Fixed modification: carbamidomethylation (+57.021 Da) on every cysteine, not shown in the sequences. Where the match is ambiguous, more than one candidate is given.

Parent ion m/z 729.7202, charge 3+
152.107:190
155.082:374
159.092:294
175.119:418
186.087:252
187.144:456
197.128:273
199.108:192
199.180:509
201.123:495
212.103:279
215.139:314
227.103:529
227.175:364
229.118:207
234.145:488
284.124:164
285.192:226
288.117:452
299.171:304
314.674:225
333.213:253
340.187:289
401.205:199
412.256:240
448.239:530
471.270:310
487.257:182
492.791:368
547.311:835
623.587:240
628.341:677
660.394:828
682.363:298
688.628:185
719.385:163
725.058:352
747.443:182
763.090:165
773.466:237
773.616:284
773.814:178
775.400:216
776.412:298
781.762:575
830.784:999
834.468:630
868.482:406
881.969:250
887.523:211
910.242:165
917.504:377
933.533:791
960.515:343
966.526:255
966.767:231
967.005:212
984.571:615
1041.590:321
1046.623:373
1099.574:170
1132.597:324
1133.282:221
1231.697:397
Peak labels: {"234.145": "y2 +SK", "333.213": "y3 +V", "448.239": "y4 +D", "547.311": "y5 +V", "660.394": "y6 +L", "773.466": "y7 +L", "887.523": "y8 +N", "984.571": "y9 +P", "492.791": "y9++", "1041.590": "y10 +G", "285.192": "b2 +K[+43.0058]I", "471.270": "b3 +W", "284.124": "int(GPE)", "288.117": "int(EGT)", "401.205": "int(VDVS)", "159.092": "imm(W)"}
What it could be: {"K[+43.0058]IWSFGPEGTGPNLLVDVSK": 0.60, "[+43.0058]-KIWSFGPEGTGPNLLVDVSK": 0.30, "other": 0.10}
Precursor neutral mass: 2186.139 Da

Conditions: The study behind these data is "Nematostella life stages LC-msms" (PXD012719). Biological source: Nematostella vectensis. Eggs dejellied with cysteine; lysis in 8 M urea/ammonium bicarbonate, DTT/iodoacetamide, trypsin digestion, C18 StageTip desalting; nanoUHPLC 180-min gradient on 50 cm PepMap C18, Q Exactive Plus, data-dependent top-15 HCD. Cleaved with trypsin. Fragmentation by HCD.